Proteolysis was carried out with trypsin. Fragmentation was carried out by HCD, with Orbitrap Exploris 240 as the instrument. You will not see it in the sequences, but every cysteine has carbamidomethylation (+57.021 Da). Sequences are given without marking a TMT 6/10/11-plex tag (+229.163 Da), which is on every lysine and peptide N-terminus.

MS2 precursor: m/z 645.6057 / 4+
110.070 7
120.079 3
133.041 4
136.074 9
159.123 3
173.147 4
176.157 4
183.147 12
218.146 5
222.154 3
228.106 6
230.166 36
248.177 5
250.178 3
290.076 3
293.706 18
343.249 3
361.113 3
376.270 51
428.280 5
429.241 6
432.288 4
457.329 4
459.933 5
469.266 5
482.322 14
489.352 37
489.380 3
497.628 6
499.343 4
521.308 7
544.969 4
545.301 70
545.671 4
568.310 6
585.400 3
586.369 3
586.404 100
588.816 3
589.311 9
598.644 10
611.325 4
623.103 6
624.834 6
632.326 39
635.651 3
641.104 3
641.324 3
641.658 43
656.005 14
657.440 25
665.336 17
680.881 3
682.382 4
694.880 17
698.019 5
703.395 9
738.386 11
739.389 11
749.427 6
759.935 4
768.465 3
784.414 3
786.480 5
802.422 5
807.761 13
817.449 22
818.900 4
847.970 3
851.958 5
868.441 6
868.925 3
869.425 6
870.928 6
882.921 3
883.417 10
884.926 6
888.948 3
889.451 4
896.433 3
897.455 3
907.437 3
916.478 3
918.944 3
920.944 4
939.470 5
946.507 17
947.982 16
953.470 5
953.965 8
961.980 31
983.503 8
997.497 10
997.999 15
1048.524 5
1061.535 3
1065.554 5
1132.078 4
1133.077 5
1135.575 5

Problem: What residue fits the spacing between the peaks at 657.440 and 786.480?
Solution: A difference of 129.040 is observed; it matches glutamate (E), residue mass 129.043.

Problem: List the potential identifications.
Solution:
1) LRPCEYKIDCEAPLK, probability 99%

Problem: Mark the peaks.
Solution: imm C(cam) (133.041); imm Y (136.074); cleaved tag (230.166); b2^2+ (250.178); CE internal (290.076); y3^2+ (293.706); b1 (343.249); CEA internal (361.113); y1 (376.270); b7^3+ (469.266); b2-17 (482.322); y2 (489.352); b2 (499.343); b9^3+ (545.301); KID internal (586.369); y3 (586.404); b10^3+ (598.644); prec-18^4+ (641.104); b11^3+ (641.658); y4 (657.440); b12^3+ (665.336); b7-17^2+ (694.880); b7^2+ (703.395); YKID internal (749.427); b8^2+ (759.935); y5-18 (768.465); y5 (786.480); b9^2+ (817.449); y10^2+ (847.970); b5-17 (868.441); b10-17^2+ (888.948); b10-17^2+ isotope (889.451); b10^2+ (897.455); PCEYK internal (907.437); y6 (946.507); b11-17^2+ (953.470); b11-17^2+ isotope (953.965); b11^2+ (961.980); y12-18^2+ (983.503); b12^2+ (997.497); b12^2+ isotope (997.999); b6 (1048.524); y7 (1061.535)